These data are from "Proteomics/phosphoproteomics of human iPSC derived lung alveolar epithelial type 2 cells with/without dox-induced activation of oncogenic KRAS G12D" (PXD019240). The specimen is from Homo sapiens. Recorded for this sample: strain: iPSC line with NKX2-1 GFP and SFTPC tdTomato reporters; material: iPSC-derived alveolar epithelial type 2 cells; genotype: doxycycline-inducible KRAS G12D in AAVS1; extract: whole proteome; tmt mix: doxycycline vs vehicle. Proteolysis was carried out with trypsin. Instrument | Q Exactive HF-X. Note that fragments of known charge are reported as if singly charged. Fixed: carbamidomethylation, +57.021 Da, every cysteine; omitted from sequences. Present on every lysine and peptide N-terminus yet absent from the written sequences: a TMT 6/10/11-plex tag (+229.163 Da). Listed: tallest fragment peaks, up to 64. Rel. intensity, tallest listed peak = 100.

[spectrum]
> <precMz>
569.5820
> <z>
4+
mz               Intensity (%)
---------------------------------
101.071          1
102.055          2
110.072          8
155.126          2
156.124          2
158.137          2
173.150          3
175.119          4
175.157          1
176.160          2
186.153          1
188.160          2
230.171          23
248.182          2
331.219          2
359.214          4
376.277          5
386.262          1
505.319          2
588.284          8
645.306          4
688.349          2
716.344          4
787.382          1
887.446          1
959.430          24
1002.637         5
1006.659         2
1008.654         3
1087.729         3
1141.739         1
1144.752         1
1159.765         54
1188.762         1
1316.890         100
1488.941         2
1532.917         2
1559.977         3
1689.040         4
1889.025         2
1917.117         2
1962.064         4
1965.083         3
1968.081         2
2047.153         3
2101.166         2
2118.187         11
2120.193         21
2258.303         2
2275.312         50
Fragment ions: 102.06 immonium E, 230.17 tag ion, 331.22 a1, 359.21 b1, 376.28 y1, 505.32 y2, 588.28 b4, 645.31 b5, 688.35 a6, 716.34 b6, 787.38 b7, 959.43 b9, 1316.89 y5, 1488.94 y7, 1559.98 y8, 1917.12 y13, 2275.31 parent
Peptide: EGGDGAAGDPKKEK
Assignment confidence: 99%
Not ruled out: none found
Modified residues: only the fixed ones
Formula: C87[13C]16H171N21[15N]4O31
Calculated mass: 2274.2991 Da
Precursor mass error: -0.1 ppm
Bonds covered: 8 of 13
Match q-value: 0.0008
Protein match: 28 kDa heat- and acid-stable phosphoprotein (PDAP1, Q13442)
Taxon: Homo sapiens
Residues whose order the peaks leave open: G2-D4, G8-D9, P10-K12